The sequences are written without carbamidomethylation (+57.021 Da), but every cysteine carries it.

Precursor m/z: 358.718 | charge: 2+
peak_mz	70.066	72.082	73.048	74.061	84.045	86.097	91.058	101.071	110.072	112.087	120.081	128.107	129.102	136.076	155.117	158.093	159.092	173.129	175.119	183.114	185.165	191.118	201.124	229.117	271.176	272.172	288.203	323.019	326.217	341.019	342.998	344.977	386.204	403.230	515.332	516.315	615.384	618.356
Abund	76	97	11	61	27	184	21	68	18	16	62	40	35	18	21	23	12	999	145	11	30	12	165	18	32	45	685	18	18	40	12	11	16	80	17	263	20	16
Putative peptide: TVALANK
How sure: 70%
Runners-up: TVLAANK, probability 10%; something else, probability 20%
The order of two neighbouring residues is in doubt.
Precursor neutral mass: 715.421 Da
Peaks accounted for, taking the likeliest candidate:
72.082: V immonium
74.061: a1
86.097: L/I immonium
129.102: y1-H2O
173.129: a2
183.114: b2-H2O
201.124: b2
516.315: y5
615.384: y6

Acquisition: Material from Frankia alni ACN14a was analysed. Peptides were produced with trypsin as the protease. Instrument for these spectra: Q Exactive.